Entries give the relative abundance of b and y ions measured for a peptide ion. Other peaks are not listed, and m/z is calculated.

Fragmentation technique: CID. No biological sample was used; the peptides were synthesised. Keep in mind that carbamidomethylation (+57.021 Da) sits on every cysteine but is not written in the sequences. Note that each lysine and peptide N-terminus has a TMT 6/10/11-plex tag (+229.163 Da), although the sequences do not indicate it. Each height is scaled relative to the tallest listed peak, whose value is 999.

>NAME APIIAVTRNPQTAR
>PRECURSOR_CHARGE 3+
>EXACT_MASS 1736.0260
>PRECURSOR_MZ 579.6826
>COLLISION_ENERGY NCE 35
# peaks
175.119 70 y1+ / 246.156 30 y2+ / 286.661 30 y5++ / 301.207 200 b1+ / 343.683 20 y6++ / 347.204 30 y3+ / 398.260 30 b2+ / 421.733 30 y7++ / 472.257 20 y8++ / 475.262 20 y4+ /
511.344 280 b3+ / 521.791 30 y9++ / 526.345 260 b8++ / 557.310 40 y10++ / 572.315 190 y5+ / 583.366 30 b9++ / 613.852 50 y11++ / 624.428 260 b4+ / 631.893 20 b10++ / 670.394 40 y12++ /
686.358 240 y6+ / 695.465 460 b5+ / 718.920 999 y13++ / 746.446 280 b12++ / 781.964 509 b13++ / 794.534 110 b6+ / 842.459 10 y7+ / 895.581 30 b7+ / 1262.778 20 b10+

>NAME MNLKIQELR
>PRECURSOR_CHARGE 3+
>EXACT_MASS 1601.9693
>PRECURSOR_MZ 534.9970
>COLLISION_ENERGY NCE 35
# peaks
175.119 60 y1+ / 288.203 460 y2+ / 329.698 20 y5++ / 361.211 20 b1+ / 473.301 280 b4++ / 475.254 30 b2+ / 508.327 20 y6++ / 545.304 10 y4+ / 564.869 30 y7++ / 588.338 20 b3+ /
593.873 200 b6++ / 621.890 70 y8++ / 658.388 999 y5+ / 714.936 160 b8++

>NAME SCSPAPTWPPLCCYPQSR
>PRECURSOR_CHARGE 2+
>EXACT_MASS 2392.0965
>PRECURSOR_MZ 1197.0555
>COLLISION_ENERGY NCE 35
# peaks
477.233 50 b2+ / 487.262 40 y4+ / 564.265 90 b3+ / 639.292 20 y10++ / 650.326 20 y5+ / 661.318 10 b4+ / 732.355 230 b5+ / 810.356 50 y6+ / 829.408 10 b6+ / 915.427 40 y15++ /
930.455 150 b7+ / 970.387 60 y7+ / 1083.471 20 y8+ / 1116.535 370 b8+ / 1180.524 60 y9+ / 1277.577 999 y10+ / 1423.724 20 b11+ / 1463.656 100 y11+ / 1564.703 20 y12+ / 1583.755 10 b12+ /
1661.756 260 y13+ / 1732.793 20 y14+ / 1829.846 110 y15+ / 1906.849 20 b14+ / 1916.878 20 y16+

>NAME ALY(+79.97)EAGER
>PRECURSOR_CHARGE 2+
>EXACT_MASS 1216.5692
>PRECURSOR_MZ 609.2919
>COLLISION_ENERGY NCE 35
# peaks
175.119 120 y1+ / 301.207 290 b1+ / 304.162 120 y2+ / 361.183 230 y3+ / 414.291 260 b2+ / 432.220 899 y4+ / 459.192 20 y7++ / 561.263 939 y5+ / 657.321 190 b3+ / 786.364 999 b4+ /
804.292 170 y6+ / 857.401 609 b5+ / 914.422 390 b6+ / 917.376 370 y7+ / 1043.465 879 b7+

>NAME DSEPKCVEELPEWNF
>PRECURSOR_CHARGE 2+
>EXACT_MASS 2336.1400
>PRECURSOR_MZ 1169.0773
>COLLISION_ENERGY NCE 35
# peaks
345.197 50 b1+ / 432.229 50 b2+ / 466.208 40 y3+ / 561.272 210 b3+ / 637.844 50 b7++ / 658.325 10 b4+ / 692.304 380 y5+ / 702.366 210 b8++ / 766.887 709 b9++ / 805.388 100 y6+ /
823.429 759 b10++ / 871.955 90 b11++ / 936.477 639 b12++ / 1015.582 290 b5+ / 1029.516 230 b13++ / 1063.473 20 y8+ / 1086.538 999 b14++ / 1175.613 20 b6+ / 1274.682 140 b7+ / 1403.724 180 b8+ /
1532.767 440 b9+ / 1645.851 909 b10+ / 1776.883 140 y12+ / 1871.946 30 b12+ / 1992.957 70 y14+

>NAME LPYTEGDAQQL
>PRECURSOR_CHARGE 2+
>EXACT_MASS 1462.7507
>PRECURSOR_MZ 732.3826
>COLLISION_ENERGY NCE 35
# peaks
260.160 125 y2+ / 343.254 375 b1+ / 388.219 71 y3+ / 459.256 54 y4+ / 574.283 54 y5+ / 603.370 589 b3+ / 631.305 214 y6+ / 704.418 999 b4+ / 760.347 54 y7+ / 833.461 285 b5+ /
861.395 196 y8+ / 890.482 71 b6+ / 1005.509 285 b7+ / 1076.546 482 b8+ / 1121.511 303 y10+ / 1204.605 589 b9+

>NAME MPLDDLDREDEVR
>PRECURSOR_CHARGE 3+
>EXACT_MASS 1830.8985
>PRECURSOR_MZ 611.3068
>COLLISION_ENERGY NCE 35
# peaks
175.119 20 y1+ / 274.187 340 y2+ / 361.211 100 b1+ / 402.204 210 y6++ / 403.230 140 y3+ / 458.263 10 b2+ / 459.717 20 y7++ / 516.259 539 y8++ / 518.257 40 y4+ / 571.348 30 b3+ /
573.773 370 y9++ / 593.310 70 b8++ / 631.286 10 y10++ / 647.299 30 y5+ / 686.374 270 b4+ / 687.828 70 y11++ / 715.345 460 b10++ / 736.355 150 y12++ / 779.866 999 b11++ / 801.401 300 b5+ /
803.401 30 y6+ / 829.401 170 b12++ / 914.485 10 b6+ / 1029.512 70 b7+